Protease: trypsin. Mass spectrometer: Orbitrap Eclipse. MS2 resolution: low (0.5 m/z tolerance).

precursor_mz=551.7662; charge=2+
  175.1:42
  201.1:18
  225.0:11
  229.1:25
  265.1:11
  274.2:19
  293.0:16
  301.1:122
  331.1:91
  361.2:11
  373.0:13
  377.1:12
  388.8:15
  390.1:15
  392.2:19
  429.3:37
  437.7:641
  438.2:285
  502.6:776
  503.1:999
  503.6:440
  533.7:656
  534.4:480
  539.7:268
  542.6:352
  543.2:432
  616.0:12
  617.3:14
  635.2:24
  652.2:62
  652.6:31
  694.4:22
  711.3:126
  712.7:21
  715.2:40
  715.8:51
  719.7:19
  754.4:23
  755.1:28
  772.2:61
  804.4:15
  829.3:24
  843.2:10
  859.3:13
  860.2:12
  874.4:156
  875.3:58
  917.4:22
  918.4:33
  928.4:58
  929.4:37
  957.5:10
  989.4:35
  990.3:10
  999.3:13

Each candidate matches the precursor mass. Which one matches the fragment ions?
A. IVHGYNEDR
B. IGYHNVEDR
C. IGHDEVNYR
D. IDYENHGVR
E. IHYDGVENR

It's D: IDYENHGVR. The matched b and y ions number 5 for A, 4 for B, 3 for C, 13 for D and 4 for E.

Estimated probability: 99%
Peak annotations:
y(1): 175.1
b(2): 229.1
y(3): 331.1
y(7)++: 437.7
b(4)-H2O: 503.1
precursor-H2O++: 542.6
b(5): 635.2
y(6)-NH3: 694.4
y(6): 711.3
b(6)-H2O: 754.4
b(6): 772.2
b(7): 829.3
y(7): 874.4
y(7) isotope: 875.3
b(8): 928.4
b(8) isotope: 929.4
y(8): 989.4
y(8) isotope: 990.3